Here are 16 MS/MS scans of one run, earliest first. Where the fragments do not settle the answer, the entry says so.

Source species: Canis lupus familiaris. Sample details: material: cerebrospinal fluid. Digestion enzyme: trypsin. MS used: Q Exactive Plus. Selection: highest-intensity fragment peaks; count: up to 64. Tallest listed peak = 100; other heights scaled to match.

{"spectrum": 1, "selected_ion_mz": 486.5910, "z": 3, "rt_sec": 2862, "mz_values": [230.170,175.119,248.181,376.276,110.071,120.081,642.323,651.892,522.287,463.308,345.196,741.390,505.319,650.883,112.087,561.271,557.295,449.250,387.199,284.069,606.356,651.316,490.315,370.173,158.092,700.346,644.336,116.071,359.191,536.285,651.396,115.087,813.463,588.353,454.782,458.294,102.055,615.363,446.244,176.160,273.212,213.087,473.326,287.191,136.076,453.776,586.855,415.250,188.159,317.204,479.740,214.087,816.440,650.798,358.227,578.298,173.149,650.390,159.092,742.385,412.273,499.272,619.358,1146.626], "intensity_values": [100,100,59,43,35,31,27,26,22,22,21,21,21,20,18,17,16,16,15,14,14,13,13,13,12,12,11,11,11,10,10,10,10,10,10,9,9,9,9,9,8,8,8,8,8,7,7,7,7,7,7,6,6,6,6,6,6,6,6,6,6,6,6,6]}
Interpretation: [+229.1629]-DTDRPSGIPDR (medium, 75%)
Ions assigned: Imm-R-NH3 = 112.087; y1-NH3 = 158.092; y1 = 175.119; tag ion = 230.170; a1 = 317.204; b1 = 345.196; b4++ = 359.191; y3-NH3 = 370.173; y3 = 387.199; b2 = 446.244; y8++ = 449.250; b7++ = 479.740; b8++ = 536.285; b3 = 561.271; b10++ = 642.323; y6 = 644.336; b4-NH3 = 700.346; y7 = 741.390

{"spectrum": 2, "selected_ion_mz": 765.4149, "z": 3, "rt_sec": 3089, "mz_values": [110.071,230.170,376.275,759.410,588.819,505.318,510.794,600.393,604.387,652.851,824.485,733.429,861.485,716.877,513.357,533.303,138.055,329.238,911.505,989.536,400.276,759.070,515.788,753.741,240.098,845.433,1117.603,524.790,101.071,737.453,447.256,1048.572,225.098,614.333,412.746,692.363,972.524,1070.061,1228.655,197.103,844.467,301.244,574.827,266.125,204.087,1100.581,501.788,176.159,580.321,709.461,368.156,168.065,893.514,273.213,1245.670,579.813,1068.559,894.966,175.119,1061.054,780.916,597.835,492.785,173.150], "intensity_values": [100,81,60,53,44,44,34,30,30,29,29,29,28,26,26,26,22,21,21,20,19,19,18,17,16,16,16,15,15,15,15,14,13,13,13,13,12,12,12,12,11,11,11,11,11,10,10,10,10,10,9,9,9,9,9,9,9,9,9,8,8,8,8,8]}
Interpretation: [+229.1629]-VALSHSSHQQQQEVEK[+229.1629] selected as M+1 (high, 99%)
Modifications: a TMT 6/10/11-plex tag on the N-terminus and a TMT 6/10/11-plex tag on K16 | Cleavages seen: 15 of 15 | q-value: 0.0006
Ions assigned: Imm-Q = 101.071; Imm-H = 110.071; int SH-CO = 197.103; int SH = 225.098; tag ion = 230.170; int HQ = 266.125; a1 = 301.244; b1 = 329.238; y1 = 376.275; b2 = 400.276; b6++ = 412.746; b7-H2O++ = 447.256; y2 = 505.318; b3 = 513.357; b8-H2O++ = 515.788; b8++ = 524.790; b9-H2O++ = 579.813; b9++ = 588.819; b4 = 600.393; y3 = 604.387; y8-H2O++ = 614.333; b10++ = 652.851; b11++ = 716.877; y4 = 733.429; b5 = 737.453; parent-H2O+++ = 759.070; parent-NH3+++ = 759.410; b12++ = 780.916; b6 = 824.485; y5-NH3 = 844.467; b13++ = 845.433; y5 = 861.485; b7-H2O = 893.514; b14++ = 894.966; b7 = 911.505; y6-NH3 = 972.524; y6 = 989.536; b8 = 1048.572; y7-NH3 = 1100.581; y7 = 1117.603; y8-NH3 = 1228.655; y8 = 1245.670

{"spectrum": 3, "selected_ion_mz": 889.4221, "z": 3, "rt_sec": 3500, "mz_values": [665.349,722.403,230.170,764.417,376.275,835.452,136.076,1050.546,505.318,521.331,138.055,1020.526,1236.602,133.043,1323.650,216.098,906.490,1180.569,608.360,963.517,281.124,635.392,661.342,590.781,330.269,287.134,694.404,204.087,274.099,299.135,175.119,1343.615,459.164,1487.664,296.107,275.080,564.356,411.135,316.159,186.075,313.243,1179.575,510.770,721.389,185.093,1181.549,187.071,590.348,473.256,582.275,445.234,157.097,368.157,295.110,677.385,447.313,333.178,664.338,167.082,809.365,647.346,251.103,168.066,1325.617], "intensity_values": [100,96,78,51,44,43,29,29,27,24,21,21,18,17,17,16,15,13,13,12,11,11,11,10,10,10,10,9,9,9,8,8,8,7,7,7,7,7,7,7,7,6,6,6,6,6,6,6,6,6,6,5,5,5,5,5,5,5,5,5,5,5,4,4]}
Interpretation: K[+229.1629]YSNPSNC[+57.0215]YSGESQAVC[+57.0215]EK[+229.1629] (high, 99%)
Modifications: a TMT 6/10/11-plex tag on K1, carbamidomethylation on C8, carbamidomethylation on C17 and a TMT 6/10/11-plex tag on K19 | Cleavages seen: 16 of 18 | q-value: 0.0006 | Protein's organism: Canis lupus
Ions assigned: Imm-C(cam) = 133.043; Imm-Y = 136.076; int PS-CO = 157.097; int PS-H2O = 167.082; int PS = 185.093; int GE = 187.071; int SQ = 216.098; tag ion = 230.170; int YS = 251.103; int NC[+57.0215] = 275.080; int SNP-H2O = 281.124; int SQA = 287.134; int SNP = 299.135; a1 = 330.269; y3++ = 333.178; y1 = 376.275; int C[+57.0215]YS = 411.135; b6-NH3++ = 445.234; int PSNC[+57.0215] = 459.164; y6-H2O++ = 473.256; y2 = 505.318; b7++ = 510.770; b2 = 521.331; b8-NH3++ = 582.275; b3-H2O = 590.348; b8++ = 590.781; b3 = 608.360; y3-H2O = 647.346; y3 = 665.349; a4 = 694.404; b4 = 722.403; y4 = 764.417; y5 = 835.452; b6 = 906.490; y6 = 963.517; b7 = 1020.526; y7 = 1050.546; y8 = 1179.575; b8 = 1180.569; y9 = 1236.602; y10 = 1323.650; b9-H2O = 1325.617; b9 = 1343.615; b11 = 1487.664

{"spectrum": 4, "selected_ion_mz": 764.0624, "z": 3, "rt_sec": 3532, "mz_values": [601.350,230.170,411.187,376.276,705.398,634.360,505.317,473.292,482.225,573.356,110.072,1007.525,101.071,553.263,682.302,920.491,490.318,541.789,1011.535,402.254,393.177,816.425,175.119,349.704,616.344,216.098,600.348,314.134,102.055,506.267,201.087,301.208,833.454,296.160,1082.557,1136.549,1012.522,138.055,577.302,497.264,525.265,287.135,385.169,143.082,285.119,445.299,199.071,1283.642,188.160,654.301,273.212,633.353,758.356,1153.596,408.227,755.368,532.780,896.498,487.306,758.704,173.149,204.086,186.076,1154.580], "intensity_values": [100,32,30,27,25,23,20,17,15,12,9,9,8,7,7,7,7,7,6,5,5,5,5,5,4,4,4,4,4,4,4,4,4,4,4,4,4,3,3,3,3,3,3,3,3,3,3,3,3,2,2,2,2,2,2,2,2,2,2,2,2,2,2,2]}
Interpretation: [+229.1629]-ATAQPPTDAAESSQAEEK[+229.1629] selected as M+1 (high, 99%)
Modifications: a TMT 6/10/11-plex tag on the N-terminus and a TMT 6/10/11-plex tag on K18 | Cleavages seen: 15 of 17 | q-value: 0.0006
Ions assigned: Imm-Q = 101.071; Imm-E = 102.055; int AA = 143.082; int AE = 201.087; int SQ = 216.098; tag ion = 230.170; a1 = 273.212; int SQA = 287.135; int PPT = 296.160; b1 = 301.208; int PTD = 314.134; y1 = 376.276; int PTDA = 385.169; b2 = 402.254; y5-H2O++ = 408.227; int PPTD = 411.187; a3 = 445.299; b3 = 473.292; int PPTDA = 482.225; y2-H2O = 487.306; y2 = 505.317; int PPTDAA = 553.263; a4 = 573.356; b4 = 601.350; y3-H2O = 616.344; y3 = 634.360; y4 = 705.398; y5-NH3 = 816.425; y5 = 833.454; b7 = 896.498; y6 = 920.491; y7 = 1007.525; b8 = 1011.535; b9 = 1082.557; y8 = 1136.549; b10 = 1153.596

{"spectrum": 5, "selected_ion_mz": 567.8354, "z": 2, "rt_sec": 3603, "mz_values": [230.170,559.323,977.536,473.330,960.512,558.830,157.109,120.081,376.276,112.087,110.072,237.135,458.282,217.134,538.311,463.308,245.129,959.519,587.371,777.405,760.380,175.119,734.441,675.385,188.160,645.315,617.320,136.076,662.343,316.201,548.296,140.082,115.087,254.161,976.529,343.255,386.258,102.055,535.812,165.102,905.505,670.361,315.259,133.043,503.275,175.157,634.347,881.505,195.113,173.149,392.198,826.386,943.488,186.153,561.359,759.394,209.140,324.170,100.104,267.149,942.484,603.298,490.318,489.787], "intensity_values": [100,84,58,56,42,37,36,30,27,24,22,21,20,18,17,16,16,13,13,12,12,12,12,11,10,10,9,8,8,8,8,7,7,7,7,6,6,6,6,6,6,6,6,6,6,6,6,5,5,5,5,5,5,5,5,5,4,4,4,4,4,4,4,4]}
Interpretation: RPFFNPK[+229.1629] (high, 99%)
Modifications: a TMT 6/10/11-plex tag on K7 | Cleavages seen: 6 of 6 | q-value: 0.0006 | Protein's organism: Canis lupus
Ions assigned: Imm-R-NH3 = 112.087; Imm-F = 120.081; tag ion = 230.170; b2-NH3 = 237.135; b2 = 254.161; y1 = 376.276; int PFF = 392.198; y2 = 473.330; y6++ = 489.787; b4 = 548.296; parent-H2O++ = 558.830; parent-NH3++ = 559.323; y3 = 587.371; int PFFNP = 603.298; a5 = 634.347; b5-NH3 = 645.315; b5 = 662.343; y4 = 734.441; b6 = 759.394; y5 = 881.505

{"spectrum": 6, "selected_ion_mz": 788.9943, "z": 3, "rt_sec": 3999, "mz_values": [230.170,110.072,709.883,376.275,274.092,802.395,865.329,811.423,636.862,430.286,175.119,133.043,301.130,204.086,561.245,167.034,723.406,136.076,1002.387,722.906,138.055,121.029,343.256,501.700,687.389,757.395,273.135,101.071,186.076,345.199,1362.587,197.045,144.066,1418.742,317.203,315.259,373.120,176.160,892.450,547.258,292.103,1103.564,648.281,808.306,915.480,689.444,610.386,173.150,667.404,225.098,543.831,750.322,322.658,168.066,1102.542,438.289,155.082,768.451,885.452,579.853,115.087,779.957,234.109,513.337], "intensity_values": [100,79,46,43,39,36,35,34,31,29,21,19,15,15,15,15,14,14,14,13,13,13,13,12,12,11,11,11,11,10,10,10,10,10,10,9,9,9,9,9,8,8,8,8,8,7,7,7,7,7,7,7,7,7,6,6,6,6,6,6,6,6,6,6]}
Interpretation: [+229.1629]-LSPC[+57.0215]DLC[+57.0215]GDDHGC[+57.0215]SPC[+57.0215]ER selected as M+1 (high, 99%)
Modifications: a TMT 6/10/11-plex tag on the N-terminus, carbamidomethylation on C4, carbamidomethylation on C7, carbamidomethylation on C13 and carbamidomethylation on C16 | Cleavages seen: 10 of 17 | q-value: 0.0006 | Protein's organism: Canis lupus
Ions assigned: Imm-H = 110.072; Imm-C(cam) = 133.043; y1 = 175.119; tag ion = 230.170; a1 = 315.259; b1 = 343.256; int PC[+57.0215]D = 373.120; b2 = 430.286; y8++ = 501.700; y4 = 561.245; y5 = 648.281; b11++ = 750.322; b5 = 802.395; y6 = 808.306; y7 = 865.329; b6 = 915.480; y8 = 1002.387; b10 = 1362.587

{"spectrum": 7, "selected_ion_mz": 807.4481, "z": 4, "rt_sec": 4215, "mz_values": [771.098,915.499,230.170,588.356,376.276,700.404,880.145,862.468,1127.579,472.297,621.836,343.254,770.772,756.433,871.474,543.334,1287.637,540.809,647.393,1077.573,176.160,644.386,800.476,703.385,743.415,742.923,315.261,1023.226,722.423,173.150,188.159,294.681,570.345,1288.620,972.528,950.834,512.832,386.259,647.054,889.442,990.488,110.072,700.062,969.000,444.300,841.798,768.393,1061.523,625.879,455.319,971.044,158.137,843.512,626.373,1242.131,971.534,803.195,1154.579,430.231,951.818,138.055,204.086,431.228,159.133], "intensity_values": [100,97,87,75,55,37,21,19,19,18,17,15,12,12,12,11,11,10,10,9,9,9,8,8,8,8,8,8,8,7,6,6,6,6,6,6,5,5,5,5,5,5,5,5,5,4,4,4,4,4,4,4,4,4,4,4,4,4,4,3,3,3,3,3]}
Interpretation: [+229.1629]-LEATGVDPDK[+229.1629]PK[+229.1629]PEATGEDPDK[+229.1629] selected as M+1 (high, 99%)
Modifications: a TMT 6/10/11-plex tag on the N-terminus, a TMT 6/10/11-plex tag on K10, a TMT 6/10/11-plex tag on K12 and a TMT 6/10/11-plex tag on K22 | Cleavages seen: 15 of 21 | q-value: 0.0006
Ions assigned: tag ion = 230.170; y3++ = 294.681; a1 = 315.261; b1 = 343.254; y1 = 376.276; a2 = 444.300; int K[+229.1629]P = 455.319; b2 = 472.297; b3 = 543.334; y3-H2O = 570.345; y3 = 588.356; b4-H2O = 626.373; b4 = 644.386; b12+++ = 647.054; b12+++ M+1 = 647.393; y13+++ = 700.404; y4 = 703.385; b14+++ = 722.423; b10++ = 742.923; y15+++ = 771.098; b6 = 800.476; b18+++ = 841.798; y12-H2O++ = 862.468; y12++ = 871.474; b19+++ = 880.145; y6 = 889.442; b7 = 915.499; b21+++ = 950.834; y7 = 990.488; y8 = 1061.523; b9 = 1127.579; y10 = 1287.637

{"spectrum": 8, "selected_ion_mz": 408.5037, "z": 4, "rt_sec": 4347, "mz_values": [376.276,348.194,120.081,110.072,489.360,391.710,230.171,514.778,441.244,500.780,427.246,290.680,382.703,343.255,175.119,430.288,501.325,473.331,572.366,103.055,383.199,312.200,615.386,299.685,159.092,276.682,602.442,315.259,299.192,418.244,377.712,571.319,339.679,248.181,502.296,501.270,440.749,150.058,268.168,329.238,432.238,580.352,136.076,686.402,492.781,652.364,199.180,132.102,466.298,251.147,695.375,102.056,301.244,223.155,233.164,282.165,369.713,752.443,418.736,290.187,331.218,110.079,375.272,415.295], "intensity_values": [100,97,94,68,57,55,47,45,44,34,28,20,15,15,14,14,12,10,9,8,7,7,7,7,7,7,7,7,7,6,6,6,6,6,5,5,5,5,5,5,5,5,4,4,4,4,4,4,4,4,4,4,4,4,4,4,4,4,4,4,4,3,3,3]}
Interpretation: [+229.1629]-RGHN[+0.9840]SVFLLK[+229.1629] selected as M+1 (fairly high, 90%)
Modifications: a TMT 6/10/11-plex tag on the N-terminus, deamidation on N4 and a TMT 6/10/11-plex tag on K10 | Cleavages seen: 7 of 9
Ions assigned: Imm-H = 110.072; Imm-F = 120.081; tag ion = 230.171; b3-NH3++ = 282.165; b3++ = 290.680; b4-NH3++ = 339.679; b4++ = 348.194; y1 = 376.276; b5-H2O++ = 382.703; b5-NH3++ = 383.199; b5++ = 391.710; a2 = 415.295; b6-H2O++ = 432.238; b6++ = 441.244; y2 = 489.360; b7++ = 514.778; b8++ = 571.319; b3 = 580.352; y3 = 602.442; b4 = 695.375

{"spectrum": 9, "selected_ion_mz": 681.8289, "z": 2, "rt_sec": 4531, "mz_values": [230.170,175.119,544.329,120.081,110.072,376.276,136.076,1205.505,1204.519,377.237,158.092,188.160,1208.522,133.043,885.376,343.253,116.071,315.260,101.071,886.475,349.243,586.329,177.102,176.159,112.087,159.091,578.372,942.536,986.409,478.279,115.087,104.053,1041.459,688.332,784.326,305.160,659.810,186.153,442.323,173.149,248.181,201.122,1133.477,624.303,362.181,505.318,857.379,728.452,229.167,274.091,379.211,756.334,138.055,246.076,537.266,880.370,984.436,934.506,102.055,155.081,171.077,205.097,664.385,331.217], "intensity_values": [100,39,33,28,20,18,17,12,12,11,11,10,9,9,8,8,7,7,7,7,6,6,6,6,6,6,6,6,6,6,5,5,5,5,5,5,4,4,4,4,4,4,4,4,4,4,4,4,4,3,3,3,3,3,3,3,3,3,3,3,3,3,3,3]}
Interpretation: [+229.1629]-FC[+57.0215]SC[+57.0215]TVGFR (high, 99%)
Modifications: a TMT 6/10/11-plex tag on the N-terminus, carbamidomethylation on C2 and carbamidomethylation on C4 | Cleavages seen: 8 of 8 | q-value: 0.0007 | Protein's organism: Canis lupus
Ions assigned: Imm-R-NH3 = 112.087; Imm-F = 120.081; Imm-C(cam) = 133.043; y1-NH3 = 158.092; y1 = 175.119; tag ion = 230.170; y2-NH3 = 305.160; a1 = 349.243; y3-NH3 = 362.181; b1 = 377.237; y3 = 379.211; y4 = 478.279; b2 = 537.266; b3 = 624.303; a4 = 756.334; b4 = 784.326; a5 = 857.379; b5 = 885.376; b6 = 984.436; y8 = 986.409; b7 = 1041.459

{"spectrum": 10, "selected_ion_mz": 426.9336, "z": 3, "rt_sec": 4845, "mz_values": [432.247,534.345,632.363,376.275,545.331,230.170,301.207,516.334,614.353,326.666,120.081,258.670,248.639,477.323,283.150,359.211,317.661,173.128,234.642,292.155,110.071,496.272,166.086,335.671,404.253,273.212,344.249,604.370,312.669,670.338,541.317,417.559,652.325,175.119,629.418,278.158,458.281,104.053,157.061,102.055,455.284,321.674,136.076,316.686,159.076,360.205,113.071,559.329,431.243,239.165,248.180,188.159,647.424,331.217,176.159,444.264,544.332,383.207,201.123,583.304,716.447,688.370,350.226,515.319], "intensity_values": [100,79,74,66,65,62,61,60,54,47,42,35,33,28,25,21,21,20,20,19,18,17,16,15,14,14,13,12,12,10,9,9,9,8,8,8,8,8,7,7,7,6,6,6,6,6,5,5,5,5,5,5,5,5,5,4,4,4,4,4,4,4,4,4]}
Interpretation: [+229.1629]-AMLSLGTK[+229.1629] (high, 99%)
Modifications: a TMT 6/10/11-plex tag on the N-terminus and a TMT 6/10/11-plex tag on K8 | Cleavages seen: 7 of 7 | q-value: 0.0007
Ions assigned: Imm-M = 104.053; int GT = 159.076; int LS-CO = 173.128; int LS = 201.123; tag ion = 230.170; y2++ = 239.165; y3-H2O++ = 258.670; a1 = 273.212; b1 = 301.207; y1 = 376.275; a2 = 404.253; b2 = 432.247; y2 = 477.323; y3-H2O = 516.334; y3 = 534.345; b3 = 545.331; a4 = 604.370; b4-H2O = 614.353; y4-H2O = 629.418; b4 = 632.363; y4 = 647.424; y5-H2O = 716.447

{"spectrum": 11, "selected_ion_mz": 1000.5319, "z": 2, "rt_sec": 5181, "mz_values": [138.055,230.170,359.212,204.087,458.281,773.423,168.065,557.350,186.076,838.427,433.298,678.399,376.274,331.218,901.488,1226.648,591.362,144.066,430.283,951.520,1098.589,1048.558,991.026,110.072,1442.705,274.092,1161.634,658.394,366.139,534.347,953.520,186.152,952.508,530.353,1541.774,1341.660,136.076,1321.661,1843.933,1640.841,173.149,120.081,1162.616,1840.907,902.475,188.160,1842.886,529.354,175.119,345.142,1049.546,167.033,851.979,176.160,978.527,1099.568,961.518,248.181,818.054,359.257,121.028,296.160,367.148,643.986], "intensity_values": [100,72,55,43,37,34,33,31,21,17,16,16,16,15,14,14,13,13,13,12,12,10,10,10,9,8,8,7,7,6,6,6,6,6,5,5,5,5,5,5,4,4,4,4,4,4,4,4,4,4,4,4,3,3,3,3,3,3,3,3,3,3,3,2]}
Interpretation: [+229.1629]-EVVTDQFLC[+57.0215]SGTGK[+229.1629] selected as M+1 (high, 99%)
Modifications: a TMT 6/10/11-plex tag on the N-terminus, carbamidomethylation on C9 and a TMT 6/10/11-plex tag on K14 | Cleavages seen: 13 of 13 | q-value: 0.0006 | Protein's organism: Canis lupus
Ions assigned: Imm-F = 120.081; tag ion = 230.170; a1 = 331.218; int TDQ = 345.142; b1 = 359.212; y1 = 376.274; a2 = 430.283; y2 = 433.298; b2 = 458.281; a3 = 529.354; a3 M+1 = 530.353; y3 = 534.347; b3 = 557.350; y4 = 591.362; b4 = 658.394; y5 = 678.399; b5 = 773.423; y6 = 838.427; b6 = 901.488; y7 = 951.520; parent-H2O++ = 991.026; b7 = 1048.558; y8 = 1098.589; b8 = 1161.634; y9 = 1226.648; b9 = 1321.661; y10 = 1341.660; y11 = 1442.705; y12 = 1541.774; y13 = 1640.841

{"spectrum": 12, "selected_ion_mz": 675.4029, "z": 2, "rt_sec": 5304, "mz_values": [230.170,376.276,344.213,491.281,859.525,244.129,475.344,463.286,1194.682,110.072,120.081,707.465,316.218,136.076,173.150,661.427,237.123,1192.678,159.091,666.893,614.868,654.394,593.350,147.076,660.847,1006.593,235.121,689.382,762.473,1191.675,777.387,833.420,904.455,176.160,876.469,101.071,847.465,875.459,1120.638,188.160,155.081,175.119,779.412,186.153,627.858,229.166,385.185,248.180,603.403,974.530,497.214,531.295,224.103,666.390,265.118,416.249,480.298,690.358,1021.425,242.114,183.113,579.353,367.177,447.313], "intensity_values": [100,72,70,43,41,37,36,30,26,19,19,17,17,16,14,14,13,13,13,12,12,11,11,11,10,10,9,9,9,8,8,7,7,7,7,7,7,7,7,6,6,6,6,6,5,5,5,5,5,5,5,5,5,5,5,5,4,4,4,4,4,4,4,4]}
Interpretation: [+229.1629]-NFPTWVK[+229.1629] (high, 99%)
Modifications: a TMT 6/10/11-plex tag on the N-terminus and a TMT 6/10/11-plex tag on K7 | Cleavages seen: 6 of 6 | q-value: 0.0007 | Protein's organism: Canis lupus
Ions assigned: Imm-F = 120.081; Imm-W = 159.091; tag ion = 230.170; a1 = 316.218; b1 = 344.213; int PTW-H2O = 367.177; y1 = 376.276; int PTW = 385.185; a2 = 463.286; y2 = 475.344; b2 = 491.281; y3 = 661.427; parent-NH3++ = 666.893; b4 = 689.382; y4 = 762.473; a5 = 847.465; y5 = 859.525; b5 = 875.459; b5 M+1 = 876.469; b6 = 974.530; y6 = 1006.593

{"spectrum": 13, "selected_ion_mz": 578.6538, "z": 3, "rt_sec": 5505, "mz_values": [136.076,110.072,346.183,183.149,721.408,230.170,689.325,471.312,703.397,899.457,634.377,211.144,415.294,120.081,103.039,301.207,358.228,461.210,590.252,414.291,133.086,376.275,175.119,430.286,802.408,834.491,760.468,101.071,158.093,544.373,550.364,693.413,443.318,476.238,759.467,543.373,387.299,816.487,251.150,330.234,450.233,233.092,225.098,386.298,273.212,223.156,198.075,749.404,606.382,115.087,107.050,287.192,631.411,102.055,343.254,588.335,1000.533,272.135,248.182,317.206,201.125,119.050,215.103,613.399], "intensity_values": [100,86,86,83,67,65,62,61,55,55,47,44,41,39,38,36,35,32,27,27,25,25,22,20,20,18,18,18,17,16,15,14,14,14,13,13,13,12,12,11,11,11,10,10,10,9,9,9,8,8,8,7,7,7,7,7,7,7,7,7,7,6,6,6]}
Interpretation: [+229.1629]-GAIYSIPIVEDGGGR selected as M+1 (high, 99%)
Modifications: a TMT 6/10/11-plex tag on the N-terminus | Cleavages seen: 12 of 14 | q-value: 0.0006 | Protein's organism: Canis lupus
Ions assigned: Imm-E = 102.055; Imm-Y = 136.076; y1-NH3 = 158.093; y1 = 175.119; int IP-CO = 183.149; int SI = 201.125; int IP = 211.144; tag ion = 230.170; y3-NH3 = 272.135; b1 = 287.192; a2 = 330.234; y4 = 346.183; b2 = 358.228; a3 = 443.318; y9++ = 450.233; y5 = 461.210; b3 = 471.312; y6 = 590.252; a4 = 606.382; b4 = 634.377; y7 = 689.325; a5 = 693.413; b5-H2O = 703.397; b5 = 721.408; y8 = 802.408; b6-H2O = 816.487; b6 = 834.491; y9 = 899.457

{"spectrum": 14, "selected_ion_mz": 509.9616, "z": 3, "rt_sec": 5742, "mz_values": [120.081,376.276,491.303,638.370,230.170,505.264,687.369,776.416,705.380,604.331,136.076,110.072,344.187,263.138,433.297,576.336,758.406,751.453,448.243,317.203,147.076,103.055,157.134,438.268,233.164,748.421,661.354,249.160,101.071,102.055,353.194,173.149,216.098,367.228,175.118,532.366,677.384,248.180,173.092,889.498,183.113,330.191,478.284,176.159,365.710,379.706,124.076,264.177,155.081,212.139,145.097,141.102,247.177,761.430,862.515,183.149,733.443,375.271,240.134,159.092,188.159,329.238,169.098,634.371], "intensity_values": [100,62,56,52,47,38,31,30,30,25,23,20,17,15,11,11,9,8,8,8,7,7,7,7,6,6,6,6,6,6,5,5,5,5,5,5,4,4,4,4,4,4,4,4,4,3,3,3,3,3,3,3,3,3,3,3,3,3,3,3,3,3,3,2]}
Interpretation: [+229.1629]-SMGVTALFDK[+229.1629] selected as M+1 (high, 99%)
Modifications: a TMT 6/10/11-plex tag on the N-terminus and a TMT 6/10/11-plex tag on K10 | Cleavages seen: 9 of 9 | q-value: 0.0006 | Protein's organism: Canis lupus
Ions assigned: Imm-F = 120.081; int TA-CO = 145.097; int TA-H2O = 155.081; int TA = 173.092; tag ion = 230.170; b1 = 317.203; y4-H2O++ = 367.228; y1 = 376.276; b2 = 448.243; y2 = 491.303; b3 = 505.264; a4 = 576.336; b4 = 604.331; y3 = 638.370; a5 = 677.384; b5-H2O = 687.369; b5 = 705.380; y4-H2O = 733.443; a6 = 748.421; y4 = 751.453; b6-H2O = 758.406; b6 = 776.416; b7 = 889.498

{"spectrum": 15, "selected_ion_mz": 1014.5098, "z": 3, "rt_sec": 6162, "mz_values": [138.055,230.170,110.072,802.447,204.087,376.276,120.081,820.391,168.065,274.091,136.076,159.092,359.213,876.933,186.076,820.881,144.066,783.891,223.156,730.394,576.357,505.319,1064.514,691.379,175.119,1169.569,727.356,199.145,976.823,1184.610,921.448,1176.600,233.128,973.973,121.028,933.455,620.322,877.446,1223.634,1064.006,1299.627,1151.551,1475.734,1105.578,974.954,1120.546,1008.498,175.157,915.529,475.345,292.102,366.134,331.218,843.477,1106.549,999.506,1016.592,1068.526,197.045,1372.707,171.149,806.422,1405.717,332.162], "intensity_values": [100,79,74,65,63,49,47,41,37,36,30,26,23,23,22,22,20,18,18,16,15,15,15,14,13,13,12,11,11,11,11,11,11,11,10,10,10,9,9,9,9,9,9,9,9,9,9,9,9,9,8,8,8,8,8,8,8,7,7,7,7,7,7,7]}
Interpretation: [+229.1629]-DASINIENMQFIHN[+0.9840]GTYIC[+57.0215]DVK[+229.1629] (low, 50%)
Ions assigned: Imm-H = 110.072; Imm-F = 120.081; Imm-Y = 136.076; tag ion = 230.170; y1 = 376.276; y2 = 475.345; b5 = 730.394; b6 = 843.477; b16++ = 1008.498; y8 = 1184.610

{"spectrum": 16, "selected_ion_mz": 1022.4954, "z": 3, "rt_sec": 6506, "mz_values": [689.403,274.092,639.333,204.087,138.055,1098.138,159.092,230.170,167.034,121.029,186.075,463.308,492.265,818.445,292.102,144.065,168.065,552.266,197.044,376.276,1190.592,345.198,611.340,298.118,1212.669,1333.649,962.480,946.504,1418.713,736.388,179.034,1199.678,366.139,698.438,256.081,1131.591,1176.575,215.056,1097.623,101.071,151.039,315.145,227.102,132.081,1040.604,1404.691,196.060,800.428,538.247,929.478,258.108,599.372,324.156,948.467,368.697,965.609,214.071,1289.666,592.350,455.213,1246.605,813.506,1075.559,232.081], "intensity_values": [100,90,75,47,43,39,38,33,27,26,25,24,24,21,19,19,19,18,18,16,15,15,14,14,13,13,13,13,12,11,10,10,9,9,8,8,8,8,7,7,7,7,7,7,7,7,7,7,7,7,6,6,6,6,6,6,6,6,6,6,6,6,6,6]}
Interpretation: [+229.1629]-DFFPPEIDVEWQSN[+0.9840]GQQEPESK[+229.1629] (high, 99%)
Modifications: a TMT 6/10/11-plex tag on the N-terminus, deamidation on N14 and a TMT 6/10/11-plex tag on K22 | Cleavages seen: 18 of 21
Ions assigned: Imm-Q = 101.071; Imm-W = 159.092; int PE = 227.102; tag ion = 230.170; int QE = 258.108; int WQ = 315.145; int PPE = 324.156; b1 = 345.198; y1 = 376.276; int PEID = 455.213; y2 = 463.308; b2 = 492.265; int PPEID = 552.266; y3 = 592.350; a3 = 611.340; b3 = 639.333; y4 = 689.403; b4 = 736.388; y5-H2O = 800.428; y5 = 818.445; y6-NH3 = 929.478; y6 = 946.504; b6 = 962.480; b7 = 1075.559; y8 = 1131.591; b8 = 1190.592; y9 = 1246.605; b9 = 1289.666; y10 = 1333.649; b10 = 1418.713